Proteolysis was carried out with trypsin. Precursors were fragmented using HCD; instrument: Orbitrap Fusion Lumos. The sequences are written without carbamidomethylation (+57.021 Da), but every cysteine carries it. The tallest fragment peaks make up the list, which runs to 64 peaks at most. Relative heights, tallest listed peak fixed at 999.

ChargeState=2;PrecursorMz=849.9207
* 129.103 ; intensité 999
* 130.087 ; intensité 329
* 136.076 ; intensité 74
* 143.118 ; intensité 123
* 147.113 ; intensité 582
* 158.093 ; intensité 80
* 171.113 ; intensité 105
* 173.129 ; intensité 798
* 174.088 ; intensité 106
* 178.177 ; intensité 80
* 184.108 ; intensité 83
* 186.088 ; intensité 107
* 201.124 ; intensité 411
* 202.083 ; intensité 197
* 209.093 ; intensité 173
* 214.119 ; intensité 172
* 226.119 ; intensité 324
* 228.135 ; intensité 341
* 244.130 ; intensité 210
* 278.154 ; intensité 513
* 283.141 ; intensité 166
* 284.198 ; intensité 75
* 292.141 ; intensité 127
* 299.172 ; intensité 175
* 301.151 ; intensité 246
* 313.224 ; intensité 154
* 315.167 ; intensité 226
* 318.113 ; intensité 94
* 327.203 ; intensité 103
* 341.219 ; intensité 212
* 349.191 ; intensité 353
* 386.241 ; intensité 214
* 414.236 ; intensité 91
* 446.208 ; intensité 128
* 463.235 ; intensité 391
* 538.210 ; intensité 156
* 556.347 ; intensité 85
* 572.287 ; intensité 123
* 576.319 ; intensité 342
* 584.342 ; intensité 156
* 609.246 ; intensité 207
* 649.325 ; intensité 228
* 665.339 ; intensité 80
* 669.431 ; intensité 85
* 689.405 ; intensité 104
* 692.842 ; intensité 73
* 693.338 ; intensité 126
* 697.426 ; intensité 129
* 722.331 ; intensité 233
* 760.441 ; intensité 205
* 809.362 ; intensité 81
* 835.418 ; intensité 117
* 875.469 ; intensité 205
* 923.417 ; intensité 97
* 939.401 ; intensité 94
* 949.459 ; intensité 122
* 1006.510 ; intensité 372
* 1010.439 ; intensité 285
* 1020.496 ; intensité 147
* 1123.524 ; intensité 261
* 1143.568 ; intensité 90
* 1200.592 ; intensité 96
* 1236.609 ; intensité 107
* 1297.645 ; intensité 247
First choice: TVNSPGHMDAILNAMK, probability 0.99
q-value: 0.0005
Neutral mass: 1697.827 Da
Stretches of unproven order: T1-V2
Assignments: 129.103 = y1-H2O | 173.129 = a2 | 147.113 = y1 | 278.154 = y2 | 201.124 = b2 | 463.235 = y4 | 1006.510 = y9 | 349.191 = y3 | 576.319 = y5 | 228.135 = LN internal | 130.087 = y1-NH3 | 1010.439 = b10 | 1123.524 = b11 | 1297.645 = y12 | 301.151 = VNS internal | 649.325 = y12 2+ | 315.167 = b3 | 341.219 = ILN internal | 609.246 = PGHMDA internal | 760.441 = y7 | 875.469 = y8 | 202.083 = NS internal | 299.172 = LNA internal | 214.119 = VN internal | 283.141 = VNS-H2O internal | 538.210 = PGHMD internal | 446.208 = y4-NH3 | 292.141 = PGH internal | 693.338 = b7 | 572.287 = y10 2+ | 186.088 = NA internal | 1236.609 = b12 | 174.088 = NS-CO internal | 689.405 = y6 | 1200.592 = y11 | 318.113 = MDA internal | 939.401 = b9 | 1143.568 = y10 | 665.339 = a7 | 158.093 = NA-CO internal | 692.842 = y13 2+